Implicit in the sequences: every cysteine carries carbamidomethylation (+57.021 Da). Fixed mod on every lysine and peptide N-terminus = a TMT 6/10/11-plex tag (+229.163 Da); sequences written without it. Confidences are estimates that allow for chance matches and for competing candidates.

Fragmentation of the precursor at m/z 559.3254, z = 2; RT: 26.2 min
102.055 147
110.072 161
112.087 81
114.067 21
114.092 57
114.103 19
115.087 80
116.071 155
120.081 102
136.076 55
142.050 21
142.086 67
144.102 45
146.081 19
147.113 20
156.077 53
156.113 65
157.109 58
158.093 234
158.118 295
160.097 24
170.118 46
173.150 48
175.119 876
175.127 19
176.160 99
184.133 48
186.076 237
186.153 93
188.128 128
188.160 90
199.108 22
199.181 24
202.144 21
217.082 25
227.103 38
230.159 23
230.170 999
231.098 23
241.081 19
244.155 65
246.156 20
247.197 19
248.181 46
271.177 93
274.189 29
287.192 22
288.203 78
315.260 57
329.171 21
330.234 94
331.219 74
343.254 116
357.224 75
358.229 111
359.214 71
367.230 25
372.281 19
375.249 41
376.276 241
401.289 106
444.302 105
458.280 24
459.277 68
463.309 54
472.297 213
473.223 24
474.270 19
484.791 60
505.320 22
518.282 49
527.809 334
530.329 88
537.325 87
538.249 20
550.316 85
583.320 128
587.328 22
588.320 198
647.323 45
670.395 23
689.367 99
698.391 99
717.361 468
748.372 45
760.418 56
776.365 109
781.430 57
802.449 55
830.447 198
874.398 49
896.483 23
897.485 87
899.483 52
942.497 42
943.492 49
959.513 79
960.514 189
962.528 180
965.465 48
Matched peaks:
102.06,Imm-E
112.09,Imm-R-NH3
157.11,y1-H2O
158.09,y1-NH3
175.12,y1
230.17,whole tag
271.18,y2-NH3
288.20,y2
330.23,a1
358.23,b1
401.29,y3
459.28,b2
473.22,internal TEEL
530.33,y4
550.32,precursor-H2O^2+
588.32,b3
689.37,a4
717.36,b4
760.42,y6
802.45,a5
830.45,b5
Interpretation: QTEELIR (0.95)
Elemental formula: C45[13C]4H85N12[15N]O16
Mass error: +1.8 ppm
Share of listed intensity explained: 43%
Cleavages seen: 6 of 6
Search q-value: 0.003
From protein: Rho guanine nucleotide exchange factor 15 (Arhgef15, Q5FWH6)
Residues: 615-621
Protein's organism: Mus musculus
Observed mass: 1116.636 Da
Order taken from the database: none

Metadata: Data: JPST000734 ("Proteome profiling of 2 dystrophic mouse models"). Sample: Mus musculus. Conditions of this sample: strain: C57BL/6 background; material: tibialis anterior muscle; health: mixed: healthy and Duchenne muscular dystrophy models; time: 80 weeks of age; multiplexed genotypes: wild type, mdx, mdx52 (3 mice each); fraction: IEF fraction 47. The proteins underwent trypsin digestion. Instrument: Q Exactive (fragmentation by HCD).